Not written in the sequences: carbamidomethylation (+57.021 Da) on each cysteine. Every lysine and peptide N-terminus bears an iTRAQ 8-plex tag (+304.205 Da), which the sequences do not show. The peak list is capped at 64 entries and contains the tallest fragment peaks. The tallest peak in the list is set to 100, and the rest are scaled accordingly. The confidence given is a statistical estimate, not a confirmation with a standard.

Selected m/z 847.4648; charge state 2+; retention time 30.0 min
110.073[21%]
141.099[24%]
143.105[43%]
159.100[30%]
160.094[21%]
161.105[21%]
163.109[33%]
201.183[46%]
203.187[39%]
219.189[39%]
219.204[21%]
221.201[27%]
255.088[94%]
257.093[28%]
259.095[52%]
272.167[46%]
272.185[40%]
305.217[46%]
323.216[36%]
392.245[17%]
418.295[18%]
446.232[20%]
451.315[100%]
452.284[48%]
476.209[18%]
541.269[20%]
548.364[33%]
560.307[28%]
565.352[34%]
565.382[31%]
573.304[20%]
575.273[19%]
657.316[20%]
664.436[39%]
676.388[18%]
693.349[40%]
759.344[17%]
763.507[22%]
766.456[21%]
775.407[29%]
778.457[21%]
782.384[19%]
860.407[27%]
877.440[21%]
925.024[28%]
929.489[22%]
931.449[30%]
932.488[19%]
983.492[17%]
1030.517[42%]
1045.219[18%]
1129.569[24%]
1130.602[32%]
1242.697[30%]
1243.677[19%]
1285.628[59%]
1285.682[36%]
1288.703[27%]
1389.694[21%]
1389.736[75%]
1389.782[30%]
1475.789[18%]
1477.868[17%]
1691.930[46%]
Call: FLVVATGETAEPR, probable, 90%
Modified residues: only the fixed ones | Elemental formula: C69[13C]7H124N19[15N]O23 | Matched intensity: 15% | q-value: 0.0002
Matched peaks:
mz,ion
272.167,y2
573.304,y5
860.407,y8
931.449,y9
1030.517,y10
1129.569,y11
452.284,b1
664.436,b3
763.507,b4

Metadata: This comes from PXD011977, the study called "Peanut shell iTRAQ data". Sampled organism(s): Arachis hypogaea. The sample: run type: fraction series; material: shell; extract: high-pH reversed-phase peptide fraction; itraq channels: mixed treatment conditions. Proteins were cut into peptides with trypsin. MS used: TripleTOF 5600.